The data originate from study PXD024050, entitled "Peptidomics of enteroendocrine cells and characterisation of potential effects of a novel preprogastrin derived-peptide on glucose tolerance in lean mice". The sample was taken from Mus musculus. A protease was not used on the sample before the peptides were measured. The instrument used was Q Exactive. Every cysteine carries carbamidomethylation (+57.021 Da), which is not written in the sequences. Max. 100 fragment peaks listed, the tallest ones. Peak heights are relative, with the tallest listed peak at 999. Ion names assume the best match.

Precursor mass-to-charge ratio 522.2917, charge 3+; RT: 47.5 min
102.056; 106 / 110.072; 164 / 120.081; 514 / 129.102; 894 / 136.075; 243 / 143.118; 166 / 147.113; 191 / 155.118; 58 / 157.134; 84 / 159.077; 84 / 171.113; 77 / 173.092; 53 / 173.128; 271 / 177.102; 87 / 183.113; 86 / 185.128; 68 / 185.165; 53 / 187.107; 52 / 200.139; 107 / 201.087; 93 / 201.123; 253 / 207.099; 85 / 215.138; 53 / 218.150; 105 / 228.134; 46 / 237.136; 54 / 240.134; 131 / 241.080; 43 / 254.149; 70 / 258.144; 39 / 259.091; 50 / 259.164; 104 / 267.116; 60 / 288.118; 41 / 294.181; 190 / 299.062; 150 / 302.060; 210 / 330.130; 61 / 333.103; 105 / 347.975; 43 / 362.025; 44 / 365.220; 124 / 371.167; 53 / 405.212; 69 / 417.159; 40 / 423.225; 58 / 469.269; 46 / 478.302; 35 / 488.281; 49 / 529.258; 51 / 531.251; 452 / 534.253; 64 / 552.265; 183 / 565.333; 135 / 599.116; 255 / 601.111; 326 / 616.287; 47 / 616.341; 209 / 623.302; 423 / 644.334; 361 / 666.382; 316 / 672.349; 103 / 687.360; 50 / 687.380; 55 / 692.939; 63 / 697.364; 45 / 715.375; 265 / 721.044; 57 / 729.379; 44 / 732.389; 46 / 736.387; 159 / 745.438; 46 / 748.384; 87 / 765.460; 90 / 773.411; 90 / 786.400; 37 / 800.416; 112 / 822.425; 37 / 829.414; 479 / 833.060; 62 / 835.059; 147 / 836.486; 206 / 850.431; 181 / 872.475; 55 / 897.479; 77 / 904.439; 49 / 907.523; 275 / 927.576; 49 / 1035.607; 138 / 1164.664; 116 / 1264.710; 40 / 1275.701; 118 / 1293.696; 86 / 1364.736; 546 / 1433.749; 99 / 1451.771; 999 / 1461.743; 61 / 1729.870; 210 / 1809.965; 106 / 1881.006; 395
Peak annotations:
- y1 +K, 147.113
- y2 +A, 218.150
- y3 +F, 365.220
- y3(2+), 183.113
- y4 +L, 478.302
- y5 +S, 565.333
- y6 +T, 666.382
- y8 +AV, 836.486
- y9 +A, 907.523
- y10 +K, 1035.607
- y11 +E, 1164.664
- y12 +E, 1293.696
- y13 +A, 1364.736
- y14 +S, 1451.771
- b2 +LS, 201.123
- b7, 729.379
- b8 +A, 800.416
- y1-H2O, 129.102
- y2-H2O, 200.139
- y12-H2O, 1275.701
- y14-H2O, 1433.749
- b3-H2O, 254.149
- a2, 173.128
- internal SAE, 288.118
- internal AEE, 330.130
- internal SAEE, 417.159
- Imm-E, 102.056
- Imm-F, 120.081
Shortlist:
1) LSAEEKAAVTSLFAK [99%]
PTMs: none
Monoisotopic mass: 1563.8508 Da
Mass error: +1.6 ppm
Bonds covered: 14 of 14
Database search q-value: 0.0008
From protein: Hemoglobin fetal subunit beta (P02081)
Location: 2-16
Precursor neutral mass: 1563.853 Da
Residues whose order the peaks leave open: none